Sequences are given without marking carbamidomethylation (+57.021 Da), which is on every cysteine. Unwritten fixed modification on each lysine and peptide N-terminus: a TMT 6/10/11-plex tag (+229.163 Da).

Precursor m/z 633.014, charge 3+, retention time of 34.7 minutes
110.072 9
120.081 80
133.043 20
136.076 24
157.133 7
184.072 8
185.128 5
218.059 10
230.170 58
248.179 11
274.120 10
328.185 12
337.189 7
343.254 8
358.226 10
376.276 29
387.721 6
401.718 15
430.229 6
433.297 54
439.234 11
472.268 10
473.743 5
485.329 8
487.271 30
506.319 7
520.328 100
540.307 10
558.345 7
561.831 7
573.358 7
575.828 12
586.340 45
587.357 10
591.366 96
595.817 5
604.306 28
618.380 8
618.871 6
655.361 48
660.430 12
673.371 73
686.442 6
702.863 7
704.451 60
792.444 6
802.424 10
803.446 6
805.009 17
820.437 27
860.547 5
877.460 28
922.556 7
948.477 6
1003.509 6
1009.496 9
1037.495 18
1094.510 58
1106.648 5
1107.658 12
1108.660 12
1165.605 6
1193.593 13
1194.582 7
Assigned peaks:
imm. F 120.081
imm. C(cam) 133.043
internal LA-CO 157.133
internal LA 185.128
internal GC 218.059
tag ion 230.170
b2 358.226
y1 376.276
y2 433.297
b3 487.271
y3 520.328
a4 558.345
y4-H2O 573.358
b4 586.340
y4 591.366
b5-H2O 655.361
b5 673.371
y5-H2O 686.442
y5 704.451
a6 792.444
b6-H2O 802.424
b6 820.437
y7 860.547
b7 877.460
a8 1009.496
b8 1037.495
b9 1094.510
b10 1193.593
Proposed peptides:
#1 GAEVSFGCGVLASGK, 99%
PTMs: only the fixed ones | Molecular formula: C77[13C]8H139N19[15N]2O25S | Theoretical neutral mass: 1896.0181 Da | Intensity explained: 73% | Bond coverage: 13 of 14 | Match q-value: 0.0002 | Neutral mass: 1896.020 Da | Stretches of unproven order: G1-A2

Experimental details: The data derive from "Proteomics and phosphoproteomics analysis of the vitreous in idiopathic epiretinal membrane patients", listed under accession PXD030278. Organism: Homo sapiens. Digest: trypsin. The mass spectrometer used was Orbitrap Exploris 480, with HCD as the fragmentation method.